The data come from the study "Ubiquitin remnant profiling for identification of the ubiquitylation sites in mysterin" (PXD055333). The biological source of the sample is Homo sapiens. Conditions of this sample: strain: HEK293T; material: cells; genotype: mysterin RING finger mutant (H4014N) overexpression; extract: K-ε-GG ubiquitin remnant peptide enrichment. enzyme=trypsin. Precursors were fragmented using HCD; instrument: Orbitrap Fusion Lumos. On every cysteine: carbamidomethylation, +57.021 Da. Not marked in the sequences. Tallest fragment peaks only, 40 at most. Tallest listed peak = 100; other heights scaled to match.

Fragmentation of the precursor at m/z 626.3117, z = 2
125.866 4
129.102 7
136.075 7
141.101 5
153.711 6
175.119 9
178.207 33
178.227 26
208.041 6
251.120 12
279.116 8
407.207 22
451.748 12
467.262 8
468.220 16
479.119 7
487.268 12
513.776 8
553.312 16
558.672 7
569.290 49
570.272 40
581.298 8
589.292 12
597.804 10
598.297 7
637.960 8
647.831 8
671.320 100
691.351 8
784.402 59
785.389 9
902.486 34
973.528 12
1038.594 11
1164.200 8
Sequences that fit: {"(pyro)-QNK(gg)LTYTMR": 0.99}
Elemental formula: C53H86N16O17S; Mass error: +0.9 ppm; Intensity explained: 47%; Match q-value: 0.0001; Protein: U5 small nuclear ribonucleoprotein 40 kDa protein (SNRNP40, Q96DI7); Protein's organism: Homo sapiens; Order not shown by the fragments: Q1-N2, T7-M8
Ion assignments:
125.866 4 unknown
129.102 7 unknown
136.075 7 Imm-Y
141.101 5 unknown
153.711 6 unknown
175.119 9 y1
178.207 33 unknown
178.227 26 unknown
208.041 6 unknown
251.120 12 unknown
279.116 8 unknown
407.207 22 y3
451.748 12 unknown
467.262 8 unknown
468.220 16 b3
479.119 7 unknown
487.268 12 unknown
513.776 8 y7++
553.312 16 a4
558.672 7 unknown
569.290 49 unknown
570.272 40 y4
581.298 8 b4
589.292 12 unknown
597.804 10 unknown
598.297 7 unknown
637.960 8 unknown
647.831 8 unknown
671.320 100 y5
691.351 8 unknown
784.402 59 y6
785.389 9 unknown
902.486 34 unknown
973.528 12 unknown
1038.594 11 unknown
1164.200 8 unknown